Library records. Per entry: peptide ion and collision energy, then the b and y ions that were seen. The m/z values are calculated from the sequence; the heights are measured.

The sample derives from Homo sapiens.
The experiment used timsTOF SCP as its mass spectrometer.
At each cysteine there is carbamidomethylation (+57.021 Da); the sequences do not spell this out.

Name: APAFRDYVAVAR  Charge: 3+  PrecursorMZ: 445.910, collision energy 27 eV
246.156  16 "y2"
345.224  26 "y3"
387.203  22 "b4"
416.262  86 "y4"
460.735  15 "b8 2+"
475.264  46 "y8 2+"
496.253  16 "b9 2+"
515.330  11 "y5"
548.799  19 "y9 2+"
581.306  21 "b11 2+"
584.317  100 "y10 2+"
632.844  35 "y11 2+"
658.331  8 "b6"
678.393  16 "y6"
793.420  35 "y7"
821.394  16 "b7"
920.462  20 "b8"
991.500  17 "b9"

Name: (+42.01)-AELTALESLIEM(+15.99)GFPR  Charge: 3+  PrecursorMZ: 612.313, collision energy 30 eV
243.098  57 "b2"
272.172  68 "y2"
356.182  77 "b3"
457.229  89 "b4"
476.262  52 "y4"
528.266  72 "b5"
623.297  69 "y5"
641.350  64 "b6"
740.379  61 "y13 2+"
752.340  100 "y6"
770.393  53 "b7"
865.424  40 "y7"
978.508  35 "y8"
1065.540  85 "y9"
1194.582  38 "y10"

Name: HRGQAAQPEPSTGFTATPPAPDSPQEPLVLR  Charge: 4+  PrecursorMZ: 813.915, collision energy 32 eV
288.203  62 "y2"
476.285  97 "y8 2+"
479.247  43 "b4"
500.355  29 "y4"
519.801  81 "y9 2+"
597.408  48 "y5"
625.841  65 "y11 2+"
659.318  63 "b13 2+"
709.886  62 "y13 2+"
726.451  45 "y6"
749.380  57 "b7"
758.412  60 "y14 2+"
808.936  67 "y15 2+"
818.895  61 "b16 2+"
869.419  100 "b17 2+"
951.562  52 "y8"
1001.990  66 "b20 2+"
1038.594  35 "y9"
1072.528  55 "b10"
1151.546  57 "b23 2+"

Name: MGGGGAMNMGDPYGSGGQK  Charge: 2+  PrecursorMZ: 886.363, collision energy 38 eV
332.193  27 "y3"
389.214  51 "y4"
431.171  47 "b6"
476.246  42 "y5"
533.268  63 "y6"
562.211  70 "b7"
676.254  49 "b8"
696.331  6 "y7"
793.384  100 "y8"
807.295  37 "b9"
864.316  33 "b10"
908.411  33 "y9"
965.432  67 "y10"
979.343  64 "b11"
1096.473  38 "y11"
1210.516  34 "y12"
1341.556  61 "y13"
1526.636  26 "y16"

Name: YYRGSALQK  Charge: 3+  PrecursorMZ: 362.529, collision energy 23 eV
380.227  100 "y7 2+"
388.255  18 "y3"
459.293  69 "y4"
461.759  87 "y8 2+"
546.325  75 "y5"
627.289  30 "b5"
698.326  49 "b6"

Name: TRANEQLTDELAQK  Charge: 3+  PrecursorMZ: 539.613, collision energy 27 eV
350.672  100 "b6 2+"
572.279  44 "b5"
700.337  61 "b6"
703.362  42 "y6"
804.410  55 "y7"
813.421  74 "b7"
917.494  63 "y8"

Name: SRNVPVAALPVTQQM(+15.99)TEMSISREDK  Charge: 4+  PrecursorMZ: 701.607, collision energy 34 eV
457.252  100 "b4"
547.283  73 "y4"
724.410  75 "b7"
795.447  39 "b8"
948.445  82 "y16 2+"
1004.988  98 "y17 2+"

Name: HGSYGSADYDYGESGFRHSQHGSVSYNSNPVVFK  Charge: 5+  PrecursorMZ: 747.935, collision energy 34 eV
294.181  68 "y2"
295.189  64 "y5 2+"
388.154  72 "b8 2+"
393.250  66 "y3"
445.183  37 "b4"
502.204  60 "b5"
527.199  81 "b10 2+"
589.237  100 "b6"
589.371  99 "y5"
660.274  81 "b7"
701.763  17 "b13 2+"
703.414  55 "y6"
767.886  69 "y14 2+"
775.301  83 "b8"
790.446  73 "y7"
904.489  59 "y8"
1053.391  67 "b10"
1067.552  17 "y9"

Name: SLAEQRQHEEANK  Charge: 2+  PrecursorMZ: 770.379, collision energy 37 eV
332.193  49 "y3"
461.235  53 "y4"
529.262  56 "b5"
685.363  100 "b6"
727.337  49 "y6"
1208.565  96 "b10"

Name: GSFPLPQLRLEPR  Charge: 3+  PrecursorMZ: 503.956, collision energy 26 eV
272.172  64 "y2"
504.801  57 "y8 2+"
561.343  61 "y9 2+"
609.870  100 "y10 2+"
683.404  65 "y11 2+"

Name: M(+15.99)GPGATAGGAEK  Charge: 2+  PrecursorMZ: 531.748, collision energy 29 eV
276.155  58 "y2"
302.117  100 "b3"
404.214  54 "y4"
430.175  42 "b5"
531.223  63 "b6"
532.273  49 "y6"
633.320  61 "y7"
704.357  32 "y8"
761.379  43 "y9"
858.432  41 "y10"
915.453  70 "y11"

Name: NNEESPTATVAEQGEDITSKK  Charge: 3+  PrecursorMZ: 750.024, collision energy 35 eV
229.093  26 "b2"
358.136  59 "b3"
463.287  16 "y4"
487.178  22 "b4"
503.264  43 "y9 2+"
574.210  32 "b5"
576.372  9 "y5"
603.304  15 "y11 2+"
652.838  36 "y12 2+"
691.398  26 "y6"
703.362  23 "y13 2+"
738.881  34 "y14 2+"
772.311  17 "b7"
789.404  37 "y15 2+"
837.931  100 "y16 2+"
843.348  29 "b8"
877.463  26 "y8"
881.447  57 "y17 2+"
945.968  27 "y18 2+"
1005.521  3 "y9"
1010.490  20 "y19 2+"
1134.564  21 "y10"
1205.601  20 "y11"